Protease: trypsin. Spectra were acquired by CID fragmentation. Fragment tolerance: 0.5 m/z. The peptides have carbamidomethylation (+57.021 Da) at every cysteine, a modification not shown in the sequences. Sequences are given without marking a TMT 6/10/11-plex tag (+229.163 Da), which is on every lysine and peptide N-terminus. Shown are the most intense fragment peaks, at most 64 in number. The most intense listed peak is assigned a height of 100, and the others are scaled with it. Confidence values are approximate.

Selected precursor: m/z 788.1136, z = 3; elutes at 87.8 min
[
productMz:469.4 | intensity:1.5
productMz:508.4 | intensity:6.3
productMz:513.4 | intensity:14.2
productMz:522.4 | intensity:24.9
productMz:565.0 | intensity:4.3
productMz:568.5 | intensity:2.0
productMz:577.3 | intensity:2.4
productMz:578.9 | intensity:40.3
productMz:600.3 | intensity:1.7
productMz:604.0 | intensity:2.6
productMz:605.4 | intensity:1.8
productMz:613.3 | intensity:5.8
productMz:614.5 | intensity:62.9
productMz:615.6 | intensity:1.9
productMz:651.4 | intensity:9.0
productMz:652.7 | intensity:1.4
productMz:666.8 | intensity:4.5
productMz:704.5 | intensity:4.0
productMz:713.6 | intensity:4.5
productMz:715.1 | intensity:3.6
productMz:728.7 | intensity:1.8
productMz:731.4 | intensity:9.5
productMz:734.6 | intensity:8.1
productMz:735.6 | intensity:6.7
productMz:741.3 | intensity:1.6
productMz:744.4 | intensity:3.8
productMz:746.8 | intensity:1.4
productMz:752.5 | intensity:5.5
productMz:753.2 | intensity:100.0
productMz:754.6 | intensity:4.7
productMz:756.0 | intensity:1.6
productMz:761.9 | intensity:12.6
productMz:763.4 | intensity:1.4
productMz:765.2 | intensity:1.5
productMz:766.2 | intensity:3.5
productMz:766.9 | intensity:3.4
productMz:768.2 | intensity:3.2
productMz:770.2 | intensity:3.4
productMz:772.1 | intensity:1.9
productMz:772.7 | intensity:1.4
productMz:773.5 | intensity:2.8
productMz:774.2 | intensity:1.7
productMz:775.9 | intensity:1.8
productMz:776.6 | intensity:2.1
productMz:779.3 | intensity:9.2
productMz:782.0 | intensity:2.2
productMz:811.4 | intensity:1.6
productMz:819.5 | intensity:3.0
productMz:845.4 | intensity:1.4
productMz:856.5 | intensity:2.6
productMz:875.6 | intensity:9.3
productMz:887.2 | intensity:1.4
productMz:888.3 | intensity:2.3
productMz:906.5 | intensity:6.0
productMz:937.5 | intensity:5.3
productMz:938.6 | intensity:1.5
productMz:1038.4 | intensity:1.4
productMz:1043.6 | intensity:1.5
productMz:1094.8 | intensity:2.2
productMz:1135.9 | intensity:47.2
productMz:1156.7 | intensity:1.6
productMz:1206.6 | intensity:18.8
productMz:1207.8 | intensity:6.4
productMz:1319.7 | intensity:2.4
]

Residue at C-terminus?
That is arginine (R).

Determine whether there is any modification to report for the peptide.
No.

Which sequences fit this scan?
AGPPVPASHIAPTPVQPPMIR - 99%

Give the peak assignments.
513.4 b9-H2O^2, 522.4 b9^2, 568.5 y10^2, 578.9 b10^2, 604.0 y11^2, 613.3 y5, 614.5 b11^2, 651.4 b5, 704.5 b13-H2O^2, 713.6 b13^2, 731.4 b6-NH3, 753.2 b14-H2O^2, 761.9 b14^2, 819.5 b7, 856.5 y16^2, 875.6 b16^2, 937.5 y8, 938.6 y8 isotope, 1094.8 b20^2, 1206.6 y11, 1319.7 y12

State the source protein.
AT-rich interactive domain-containing protein 1A (Arid1a, A2BH40), residues 1617 to 1637.